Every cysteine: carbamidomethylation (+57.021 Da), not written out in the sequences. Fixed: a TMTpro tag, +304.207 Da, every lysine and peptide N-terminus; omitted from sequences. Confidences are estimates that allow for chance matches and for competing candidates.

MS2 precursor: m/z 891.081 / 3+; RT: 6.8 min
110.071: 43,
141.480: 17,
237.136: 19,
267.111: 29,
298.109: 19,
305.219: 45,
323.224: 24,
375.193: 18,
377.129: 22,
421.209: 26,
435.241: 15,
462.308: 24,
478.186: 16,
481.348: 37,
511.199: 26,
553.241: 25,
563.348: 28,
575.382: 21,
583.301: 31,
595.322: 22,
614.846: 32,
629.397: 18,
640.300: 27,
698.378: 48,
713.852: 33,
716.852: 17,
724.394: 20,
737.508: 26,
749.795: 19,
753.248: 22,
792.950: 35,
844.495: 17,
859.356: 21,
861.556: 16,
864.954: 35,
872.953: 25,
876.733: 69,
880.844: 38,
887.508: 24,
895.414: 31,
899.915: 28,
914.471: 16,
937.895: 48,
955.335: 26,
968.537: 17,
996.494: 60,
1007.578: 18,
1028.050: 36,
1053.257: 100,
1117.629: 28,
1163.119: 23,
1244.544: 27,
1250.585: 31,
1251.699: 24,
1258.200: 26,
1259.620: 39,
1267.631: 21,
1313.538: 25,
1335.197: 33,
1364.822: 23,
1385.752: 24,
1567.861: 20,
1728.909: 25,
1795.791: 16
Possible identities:
1) QGYACEVCSFACHVSCK: 0.90
PTMs: only the fixed ones
Calculated monoisotopic mass: 2670.2308 Da
Share of listed intensity explained: 12%
Bonds covered: 4 of 16
Protein: Serine/threonine-protein kinase MRCK beta (CDC42BPB, Q9Y5S2)
Location: 1052-1068
Taxon: Homo sapiens
Order taken from the database: Q1-A4, C5-F10, A11-H13, S15-K17
Fragment assignments:
110.071: 43 <imm H>,
141.480: 17 <?>,
237.136: 19 <?>,
267.111: 29 <?>,
298.109: 19 <?>,
305.219: 45 <?>,
323.224: 24 <?>,
375.193: 18 <?>,
377.129: 22 <?>,
421.209: 26 <?>,
435.241: 15 <?>,
462.308: 24 <a2>,
478.186: 16 <?>,
481.348: 37 <?>,
511.199: 26 <?>,
553.241: 25 <?>,
563.348: 28 <?>,
575.382: 21 <?>,
583.301: 31 <y7^2>,
595.322: 22 <?>,
614.846: 32 <?>,
629.397: 18 <?>,
640.300: 27 <?>,
698.378: 48 <y3>,
713.852: 33 <?>,
716.852: 17 <?>,
724.394: 20 <b4>,
737.508: 26 <?>,
749.795: 19 <?>,
753.248: 22 <?>,
792.950: 35 <?>,
844.495: 17 <?>,
859.356: 21 <?>,
861.556: 16 <?>,
864.954: 35 <?>,
872.953: 25 <?>,
876.733: 69 <?>,
880.844: 38 <?>,
887.508: 24 <?>,
895.414: 31 <?>,
899.915: 28 <?>,
914.471: 16 <?>,
937.895: 48 <b13^2>,
955.335: 26 <?>,
968.537: 17 <?>,
996.494: 60 <?>,
1007.578: 18 <?>,
1028.050: 36 <?>,
1053.257: 100 <?>,
1117.629: 28 <?>,
1163.119: 23 <?>,
1244.544: 27 <?>,
1250.585: 31 <?>,
1251.699: 24 <?>,
1258.200: 26 <?>,
1259.620: 39 <?>,
1267.631: 21 <?>,
1313.538: 25 <?>,
1335.197: 33 <?>,
1364.822: 23 <?>,
1385.752: 24 <?>,
1567.861: 20 <?>,
1728.909: 25 <?>,
1795.791: 16 <?>

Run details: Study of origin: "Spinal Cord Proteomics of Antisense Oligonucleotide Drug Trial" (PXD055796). The sample under study is from Homo sapiens. Conditions of this sample: run type: fraction series; material: spinal cord tissue; extract: high-pH reversed-phase peptide fraction; fraction: 87. The peptides result from digestion with trypsin. Setup: Orbitrap Astral, HCD.